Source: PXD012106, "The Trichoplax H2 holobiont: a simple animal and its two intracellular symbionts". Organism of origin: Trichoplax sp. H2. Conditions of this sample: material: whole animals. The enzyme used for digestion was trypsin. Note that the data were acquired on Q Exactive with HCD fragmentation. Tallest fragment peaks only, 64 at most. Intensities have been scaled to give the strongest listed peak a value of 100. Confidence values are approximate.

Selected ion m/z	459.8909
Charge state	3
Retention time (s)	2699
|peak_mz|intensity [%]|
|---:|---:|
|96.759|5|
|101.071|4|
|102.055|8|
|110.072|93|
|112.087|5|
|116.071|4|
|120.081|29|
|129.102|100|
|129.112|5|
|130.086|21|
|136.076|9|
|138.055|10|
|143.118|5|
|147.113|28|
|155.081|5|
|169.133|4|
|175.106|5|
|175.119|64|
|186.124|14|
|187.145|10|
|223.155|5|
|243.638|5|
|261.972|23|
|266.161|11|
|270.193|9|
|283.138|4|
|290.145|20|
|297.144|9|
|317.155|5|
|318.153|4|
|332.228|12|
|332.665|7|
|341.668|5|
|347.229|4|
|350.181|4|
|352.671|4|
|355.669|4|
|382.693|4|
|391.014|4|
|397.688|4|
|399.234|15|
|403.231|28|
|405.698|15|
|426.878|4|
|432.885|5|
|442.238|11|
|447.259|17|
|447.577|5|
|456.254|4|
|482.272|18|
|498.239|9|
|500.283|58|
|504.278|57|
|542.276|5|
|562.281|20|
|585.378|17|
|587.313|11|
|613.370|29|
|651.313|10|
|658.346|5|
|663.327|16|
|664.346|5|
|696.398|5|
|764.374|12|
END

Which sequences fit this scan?
HKFENAM[Oxidation]TIDR
Estimated probability: 98%

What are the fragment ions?
110.07 = imm H; 175.12 = y1; 504.28 = y4; 120.08 = imm F; 403.23 = y3; 290.15 = y2; 266.16 = b2; 587.31 = y5-CH4SO; 651.31 = y5; 102.06 = imm E; 542.28 = b4; 243.64 = y4-H2O++; 317.16 = y5-H2O++; 112.09 = imm R-NH3; 129.11 = imm R; 355.67 = b6-NH3++; 352.67 = y6-H2O++

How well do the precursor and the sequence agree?
Computed m/z 459.8908, giving +0.1 ppm error.